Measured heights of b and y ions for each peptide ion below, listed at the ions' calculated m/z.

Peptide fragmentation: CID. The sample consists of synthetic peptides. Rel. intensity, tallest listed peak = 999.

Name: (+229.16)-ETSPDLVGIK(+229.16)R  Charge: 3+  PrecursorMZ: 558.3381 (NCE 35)
175.119, 30 "y1"
351.745, 20 "y4(2+)"
359.213, 40 "b1"
401.279, 30 "y5(2+)"
457.821, 999 "y6(2+)"
460.260, 20 "b2"
515.335, 40 "y7(2+)"
532.377, 20 "y2"
547.292, 50 "b3"
563.861, 10 "y8(2+)"
607.377, 20 "y9(2+)"
657.901, 50 "y10(2+)"
702.482, 40 "y4"
749.948, 140 "b10(2+)"
759.372, 789 "b5"
801.551, 10 "y5"
872.456, 50 "b6"
971.525, 20 "b7"
1028.546, 10 "b8"

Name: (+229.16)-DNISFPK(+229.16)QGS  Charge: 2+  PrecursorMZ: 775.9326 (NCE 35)
345.197, 360 "b1"
459.240, 300 "b2"
572.324, 280 "b3"
630.871, 200 "b7(2+)"
648.388, 60 "y4"
659.356, 320 "b4"
694.901, 519 "b8(2+)"
723.411, 390 "b9(2+)"
745.441, 999 "y5"
806.425, 360 "b5"
892.509, 280 "y6"
903.477, 20 "b6"
979.541, 500 "y7"
1092.625, 100 "y8"
1206.668, 320 "y9"
1260.735, 10 "b7"

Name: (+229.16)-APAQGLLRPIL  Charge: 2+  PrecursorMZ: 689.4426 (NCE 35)
301.207, 330 "b1"
342.239, 40 "y3"
469.297, 40 "b3"
498.340, 40 "y4"
518.827, 579 "b8(2+)"
539.343, 30 "y10(2+)"
567.353, 40 "b9(2+)"
597.356, 70 "b4"
611.424, 50 "y5"
623.895, 250 "b10(2+)"
654.377, 100 "b5"
724.508, 20 "y6"
767.461, 130 "b6"
781.529, 100 "y7"
880.545, 110 "b7"
909.588, 60 "y8"
980.625, 40 "y9"
1036.646, 30 "b8"
1077.678, 999 "y10"